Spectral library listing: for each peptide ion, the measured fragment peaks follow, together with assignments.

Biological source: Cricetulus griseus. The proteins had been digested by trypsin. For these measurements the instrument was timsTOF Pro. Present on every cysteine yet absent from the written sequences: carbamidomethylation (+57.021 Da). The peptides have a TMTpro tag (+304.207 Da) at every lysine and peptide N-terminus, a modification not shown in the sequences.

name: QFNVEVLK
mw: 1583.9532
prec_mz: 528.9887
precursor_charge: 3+
m_z: [115.057,120.082,124.104,136.076,142.069,175.154,188.074,201.126,205.102,230.173,233.111,251.249,255.158,257.256,261.270,263.277,267.290,281.143,285.132,287.160,305.230,315.162,317.178,321.161,339.171,376.255,405.280,406.263,433.272,449.278,451.319,519.354,546.354,552.342,564.402,580.339,666.389,694.381,808.453,922.503]
ab: [55,593,34,67,38,54,80,46,50,42,37,757,849,867,743,999,792,45,57,72,103,44,207,53,72,34,79,42,187,36,121,47,82,56,73,82,52,221,35,38]
ion: [null,"immonium F",null,null,null,null,null,null,null,null,null,null,null,null,null,null,null,null,null,null,null,null,null,null,null,null,"a(1)",null,"b(1)",null,"y(1)",null,null,"a(2)","y(2)","b(2)","a(3)","b(3)",null,null]
Estimated confidence: very high, 99%